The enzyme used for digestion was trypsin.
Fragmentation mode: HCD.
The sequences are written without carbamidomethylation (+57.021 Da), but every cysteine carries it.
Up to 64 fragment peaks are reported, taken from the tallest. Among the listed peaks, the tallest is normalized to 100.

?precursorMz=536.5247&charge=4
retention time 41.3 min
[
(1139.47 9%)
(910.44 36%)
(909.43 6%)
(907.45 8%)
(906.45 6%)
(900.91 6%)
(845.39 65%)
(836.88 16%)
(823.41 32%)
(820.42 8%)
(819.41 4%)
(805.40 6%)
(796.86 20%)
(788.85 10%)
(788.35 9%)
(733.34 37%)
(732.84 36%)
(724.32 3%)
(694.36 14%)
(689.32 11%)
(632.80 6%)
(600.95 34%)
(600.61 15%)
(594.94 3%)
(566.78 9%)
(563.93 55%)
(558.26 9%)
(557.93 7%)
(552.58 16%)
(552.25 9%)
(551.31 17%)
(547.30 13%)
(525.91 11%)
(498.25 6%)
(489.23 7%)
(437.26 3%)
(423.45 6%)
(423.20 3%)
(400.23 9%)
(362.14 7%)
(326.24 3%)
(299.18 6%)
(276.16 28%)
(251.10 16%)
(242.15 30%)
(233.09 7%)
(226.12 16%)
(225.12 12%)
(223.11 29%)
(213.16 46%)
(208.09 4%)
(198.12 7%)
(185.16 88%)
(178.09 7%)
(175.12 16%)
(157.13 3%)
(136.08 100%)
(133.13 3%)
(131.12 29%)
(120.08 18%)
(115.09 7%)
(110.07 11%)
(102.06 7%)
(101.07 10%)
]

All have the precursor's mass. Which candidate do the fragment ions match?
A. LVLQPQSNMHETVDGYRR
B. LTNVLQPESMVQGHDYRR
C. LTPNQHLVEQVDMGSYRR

Final answer: A, LVLQPQSNMHETVDGYRR. Count of matched b and y ions: 12 for A, 2 for B and 1 for C.

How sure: high
What each peak is: 101.07 [imm. Q] | 102.06 [imm. E] | 110.07 [imm. H] | 136.08 [imm. Y] | 175.12 [y1] | 185.16 [a2] | 198.12 [internal QP-CO] | 213.16 [b2] | 226.12 [internal QP] | 242.15 [internal LQ] | 276.16 [y4++] | 326.24 [b3] | 498.25 [y8++] | 551.31 [y4] | 563.93 [y14+++] | 566.78 [y9++] | 689.32 [y11++] | 724.32 [y12-NH3++] | 732.84 [y12++] | 733.34 [y12++ iso1] | 788.35 [y13-NH3++] | 788.85 [y13-NH3++ iso1] | 796.86 [y13++] | 836.88 [y14-NH3++] | 845.39 [y14++] | 900.91 [y15-NH3++]